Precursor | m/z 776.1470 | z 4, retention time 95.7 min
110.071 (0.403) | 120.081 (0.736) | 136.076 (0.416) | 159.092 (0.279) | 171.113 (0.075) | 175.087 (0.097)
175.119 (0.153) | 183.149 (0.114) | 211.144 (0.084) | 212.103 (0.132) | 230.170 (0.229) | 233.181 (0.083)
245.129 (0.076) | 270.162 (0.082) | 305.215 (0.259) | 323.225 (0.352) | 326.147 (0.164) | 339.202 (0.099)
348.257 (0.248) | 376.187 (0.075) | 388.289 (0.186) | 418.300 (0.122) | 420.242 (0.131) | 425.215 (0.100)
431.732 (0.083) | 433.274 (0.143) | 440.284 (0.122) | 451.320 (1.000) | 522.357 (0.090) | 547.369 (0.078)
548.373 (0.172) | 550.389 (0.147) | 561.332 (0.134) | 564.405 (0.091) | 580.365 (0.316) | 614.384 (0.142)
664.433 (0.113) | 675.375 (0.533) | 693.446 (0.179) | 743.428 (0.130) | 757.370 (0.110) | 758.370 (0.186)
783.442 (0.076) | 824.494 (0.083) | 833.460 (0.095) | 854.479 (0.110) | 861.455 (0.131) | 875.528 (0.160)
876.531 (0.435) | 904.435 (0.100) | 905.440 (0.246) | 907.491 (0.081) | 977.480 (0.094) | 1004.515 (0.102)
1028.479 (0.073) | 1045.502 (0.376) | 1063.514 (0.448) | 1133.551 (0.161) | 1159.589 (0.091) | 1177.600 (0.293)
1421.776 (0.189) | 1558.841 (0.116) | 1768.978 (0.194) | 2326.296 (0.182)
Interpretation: [TMTpro]-LCYVALDFEQEMATAASSSSLEK[TMTpro] 90%
Elemental formula: C123[13C]14H219N27[15N]4O45S2 | Calculated monoisotopic mass: 3100.5594 Da | Matched intensity: 27% | Bonds covered: 6 of 22 | Neutral mass: 3100.559 Da | Stretches of unproven order: C2-V4, L6-S20
Marked peaks: 120.081 Imm-F; 136.076 Imm-Y; 305.215 cleaved tag; 376.187 internal LDF; 418.300 b1; 451.320 y1; 580.365 y2; 693.446 y3; 783.442 b4; 854.479 b5

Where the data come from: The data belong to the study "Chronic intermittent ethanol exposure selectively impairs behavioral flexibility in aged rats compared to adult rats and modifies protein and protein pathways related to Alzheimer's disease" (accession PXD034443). The sample was obtained from Rattus norvegicus. Young adult (8 weeks) and aged (70 weeks) rats received ethanol or water by gavage every other day ten times, then were tested for spatial memory and behavioral flexibility. Hippocampal proteomes and phosphoproteomes were compared between ethanol- and water-treated rats within each age group using TMTpro multiplexing, with one plex per age group fractionated into many runs. Conditions of this sample: material: hippocampus; time: young adult (8 weeks old at start); tmt mix: ethanol gavage and water gavage rats; fraction: 4. Digestion enzyme: trypsin. Spectrometer: Q Exactive HF.